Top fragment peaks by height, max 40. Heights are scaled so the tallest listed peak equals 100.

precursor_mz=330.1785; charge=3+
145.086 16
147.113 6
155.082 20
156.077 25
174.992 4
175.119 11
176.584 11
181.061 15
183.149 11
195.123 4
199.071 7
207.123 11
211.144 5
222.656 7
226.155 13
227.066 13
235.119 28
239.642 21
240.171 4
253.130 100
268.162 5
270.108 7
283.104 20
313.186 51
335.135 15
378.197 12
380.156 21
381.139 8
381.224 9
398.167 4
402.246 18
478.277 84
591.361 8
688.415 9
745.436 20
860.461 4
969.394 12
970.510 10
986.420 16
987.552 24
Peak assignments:
* 155.082 = int. GP
* 156.077 = y1
* 183.149 = int. PL-CO
* 211.144 = int. PL
* 226.155 = int. PK
* 227.066 = b2-NH3
* 235.119 = y2-H2O
* 239.642 = y4++
* 253.130 = y2
* 270.108 = int. DGP
* 283.104 = b3-H2O
* 380.156 = b4-H2O
* 381.139 = b4-NH3
* 381.224 = y3
* 398.167 = b4
* 478.277 = y4
* 591.361 = y5
* 688.415 = y6
* 745.436 = y7
* 860.461 = y8
First choice: QDGPLPKPH - 99%
Modified residues: none; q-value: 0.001; Precursor neutral mass: 987.514 Da; Cleavage: one end was not made by the enzyme

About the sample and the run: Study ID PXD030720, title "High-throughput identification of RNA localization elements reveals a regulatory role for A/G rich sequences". The sample material stems from Mus musculus. Experimental condition: material: RNA pull-down eluate from differentiated neuronal cell lysate; extract: desthiobiotinylated RNA affinity purification. The digesting enzyme was trypsin. Instrument | Q Exactive HF. Note that fragments of known charge are reported as if singly charged.